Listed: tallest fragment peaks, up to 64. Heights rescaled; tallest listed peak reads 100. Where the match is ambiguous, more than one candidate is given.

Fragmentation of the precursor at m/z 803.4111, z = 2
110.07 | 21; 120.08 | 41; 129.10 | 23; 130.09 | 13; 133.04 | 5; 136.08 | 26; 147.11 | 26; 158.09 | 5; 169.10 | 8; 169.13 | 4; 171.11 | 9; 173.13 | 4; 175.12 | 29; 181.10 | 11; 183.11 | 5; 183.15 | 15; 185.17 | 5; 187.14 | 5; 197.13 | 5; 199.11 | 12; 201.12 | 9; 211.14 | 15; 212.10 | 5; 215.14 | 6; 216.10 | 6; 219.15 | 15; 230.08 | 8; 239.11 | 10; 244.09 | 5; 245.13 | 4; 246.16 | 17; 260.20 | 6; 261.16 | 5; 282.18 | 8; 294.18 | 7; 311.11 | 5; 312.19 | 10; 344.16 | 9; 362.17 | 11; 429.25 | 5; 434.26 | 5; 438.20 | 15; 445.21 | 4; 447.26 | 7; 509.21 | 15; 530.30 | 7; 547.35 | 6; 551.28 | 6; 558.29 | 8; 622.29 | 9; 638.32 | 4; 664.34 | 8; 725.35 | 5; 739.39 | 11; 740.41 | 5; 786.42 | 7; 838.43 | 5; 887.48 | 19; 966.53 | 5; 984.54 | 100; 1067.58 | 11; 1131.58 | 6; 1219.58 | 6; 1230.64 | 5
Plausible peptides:
#1 LPTYM[+15.9949]PPQDLSSIK (99%)
Molecular formula: C72H116N16O23S; Calculated mass: 1604.8120 Da; Error: -2.7 ppm; Matched intensity: 52%; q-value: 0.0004; Measured neutral mass: 1604.808 Da; Stretches of unproven order: L1-P2, P7-D9
Ions assigned:
* 984.54 = y9
* 136.08 = imm Y
* 147.11 = y1
* 129.10 = y1-H2O
* 887.48 = y8
* 509.21 = internal PTYM[+15.9949]
* 438.20 = internal PPQD
* 183.15 = a2
* 211.14 = b2
* 130.09 = y1-NH3
* 362.17 = internal PTY
* 1067.58 = y10-CH4SO
* 312.19 = b3
* 622.29 = b5
* 344.16 = internal PTY-H2O
* 558.29 = b5-CH4SO
* 294.18 = b3-H2O
* 1131.58 = y10
* 547.35 = y5
* 551.28 = internal PPQDL
* 260.20 = y2
* 1230.64 = y11-CH4SO
* 966.53 = y9-H2O
* 434.26 = y4
* 638.32 = internal PPQDLS

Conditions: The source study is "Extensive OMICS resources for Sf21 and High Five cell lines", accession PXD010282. The study covers Spodoptera frugiperda and Trichoplusia ni. The sample: strain: Sf21; material: cells; extract: tryptic peptides, high pH reversed-phase prefractionated; method: MaxQuant Andromeda peak list, HCD FTMS. Proteolysis was carried out with trypsin. Fragment m/z values are singly charged equivalents where a charge could be assigned, and as recorded otherwise.